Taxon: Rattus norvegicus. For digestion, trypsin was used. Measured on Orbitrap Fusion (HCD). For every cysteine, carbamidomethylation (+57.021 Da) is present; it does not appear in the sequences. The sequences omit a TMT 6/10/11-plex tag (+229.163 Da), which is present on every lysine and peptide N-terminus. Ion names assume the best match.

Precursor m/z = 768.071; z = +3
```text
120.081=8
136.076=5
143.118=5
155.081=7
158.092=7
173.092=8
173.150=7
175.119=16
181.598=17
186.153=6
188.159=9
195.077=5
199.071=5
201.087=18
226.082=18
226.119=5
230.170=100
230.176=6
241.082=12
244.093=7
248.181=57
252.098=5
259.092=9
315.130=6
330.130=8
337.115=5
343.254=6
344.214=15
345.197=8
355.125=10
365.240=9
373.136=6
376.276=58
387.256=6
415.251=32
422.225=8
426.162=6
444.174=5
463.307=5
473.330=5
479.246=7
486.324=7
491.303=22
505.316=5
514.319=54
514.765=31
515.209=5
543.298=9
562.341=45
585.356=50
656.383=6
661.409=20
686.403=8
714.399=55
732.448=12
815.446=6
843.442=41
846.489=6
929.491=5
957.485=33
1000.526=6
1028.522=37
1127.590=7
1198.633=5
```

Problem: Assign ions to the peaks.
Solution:
y(1)	376.28
y(2)	491.30
y(3)	562.34
y(4)	661.41
y(5)	732.45
y(6)	846.49
b(1)	344.21
b(2)	415.25
b(3)	514.32
b(4)	585.36
b(5)	714.40
b(6)	843.44
b(7)	957.49
b(8)	1028.52
b(9)	1127.59
b(10)	1198.63
a(2)	387.26
a(3)	486.32
a(5)	686.40
a(6)	815.45
a(7)	929.49
a(8)	1000.53
int(AE-28)	173.09
int(AE)	201.09
int(EN-18)	226.08
int(EE-18)	241.08
int(EN)	244.09
int(EE)	259.09
int(ENA)	315.13
int(AEE)	330.13
int(EEN-18)	355.13
int(EEN)	373.14
int(AEEN)	444.17
tag ion	230.17

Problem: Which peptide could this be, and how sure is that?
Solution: NAVAEENAVAEENAVADK (0.99)

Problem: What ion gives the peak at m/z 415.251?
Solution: What appears at m/z 415.251 is b(2), namely the first 2 residues (NA), charge 1+.